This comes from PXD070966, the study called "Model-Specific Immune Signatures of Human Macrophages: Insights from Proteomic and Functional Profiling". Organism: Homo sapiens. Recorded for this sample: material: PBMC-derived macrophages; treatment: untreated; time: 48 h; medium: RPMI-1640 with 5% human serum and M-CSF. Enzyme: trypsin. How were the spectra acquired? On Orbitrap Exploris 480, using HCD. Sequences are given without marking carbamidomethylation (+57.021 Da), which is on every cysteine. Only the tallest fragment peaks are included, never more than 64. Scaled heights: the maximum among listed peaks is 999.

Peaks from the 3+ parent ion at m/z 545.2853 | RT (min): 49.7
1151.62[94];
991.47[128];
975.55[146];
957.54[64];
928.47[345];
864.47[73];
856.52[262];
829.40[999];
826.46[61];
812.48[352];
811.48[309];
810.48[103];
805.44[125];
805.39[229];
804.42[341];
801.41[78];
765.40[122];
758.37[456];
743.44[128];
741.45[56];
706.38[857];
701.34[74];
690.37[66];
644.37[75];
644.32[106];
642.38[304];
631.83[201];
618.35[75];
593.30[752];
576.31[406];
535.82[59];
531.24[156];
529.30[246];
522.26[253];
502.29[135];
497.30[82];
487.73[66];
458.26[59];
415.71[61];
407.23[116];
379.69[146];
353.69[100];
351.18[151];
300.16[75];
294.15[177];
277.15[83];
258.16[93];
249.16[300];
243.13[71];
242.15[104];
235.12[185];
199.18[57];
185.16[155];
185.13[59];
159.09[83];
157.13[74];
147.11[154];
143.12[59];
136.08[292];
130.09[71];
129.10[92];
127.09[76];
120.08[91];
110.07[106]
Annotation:
| m/z | ion |
|---|---|
| 110.07 | imm. H |
| 120.08 | imm. F |
| 129.10 | y1-H2O |
| 130.09 | y1-NH3 |
| 147.11 | y1 |
| 157.13 | internal LA-CO |
| 185.13 | internal LA |
| 294.15 | y2 |
| 300.16 | internal LAD |
| 351.18 | b6(2+) |
| 353.69 | y6(2+) |
| 379.69 | b7(2+) |
| 407.23 | y3 |
| 458.26 | y4-CH4SO |
| 522.26 | y4 |
| 529.30 | y5-CH4SO |
| 531.24 | b4 |
| 593.30 | y5 |
| 642.38 | y6-CH4SO |
| 644.32 | b5 |
| 701.34 | b6 |
| 706.38 | y6 |
| 741.45 | y7-CH4SO |
| 758.37 | b7 |
| 765.40 | b8-CH4SO |
| 801.41 | a8 |
| 805.44 | y7 |
| 812.48 | y8-CH4SO |
| 829.40 | b8 |
| 864.47 | b9-CH4SO |
| 928.47 | b9 |
Top hit: HM[Oxidation]VFLGGAVLADIM[Oxidation]K
Estimated probability: 99%
Mods: oxidation on M2 and oxidation on M14
Theoretical neutral mass: 1632.8368 Da
Intensity explained: 59%
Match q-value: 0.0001
Protein match: Actin-related protein 2 (ACTR2, P61160)
Species: Homo sapiens
Measured neutral mass: 1632.834 Da